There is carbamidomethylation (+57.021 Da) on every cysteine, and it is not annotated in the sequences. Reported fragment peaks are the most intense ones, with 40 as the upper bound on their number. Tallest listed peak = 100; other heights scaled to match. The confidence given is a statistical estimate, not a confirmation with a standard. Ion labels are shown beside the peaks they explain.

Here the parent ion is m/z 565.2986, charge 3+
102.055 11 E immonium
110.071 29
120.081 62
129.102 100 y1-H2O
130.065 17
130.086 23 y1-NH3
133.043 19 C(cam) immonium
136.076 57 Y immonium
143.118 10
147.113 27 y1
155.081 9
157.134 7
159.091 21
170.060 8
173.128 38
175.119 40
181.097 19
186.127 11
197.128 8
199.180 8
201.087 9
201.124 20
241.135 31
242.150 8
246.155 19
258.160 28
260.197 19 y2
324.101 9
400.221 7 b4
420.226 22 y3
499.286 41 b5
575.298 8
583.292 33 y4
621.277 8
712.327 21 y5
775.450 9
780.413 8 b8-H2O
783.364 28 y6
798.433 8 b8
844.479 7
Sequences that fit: {"DGVKVPTTLAEYCIK": 0.99}
PTMs: only the fixed ones; Calculated mass: 1692.8757 Da; Error: -1.0 ppm; From protein: Ubiquitin-conjugating enzyme E2 R2 (UBE2R2, Q712K3); Species: Homo sapiens; Measured neutral mass: 1692.874 Da; Stretches of unproven order: D1-K4, P6-T8

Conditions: Organism(s): Homo sapiens. Proteome profiling of primary human endothelial cells (HUVEC) and fibroblasts stimulated with interleukin 1-beta, fractionated into secreted, cytoplasmic and nuclear proteins, to define cell type-specific inflammatory signatures. This dataset holds the cytoplasmic fraction of untreated control endothelial cells only. Enzyme: trypsin. The technique used to fragment the peptides was HCD.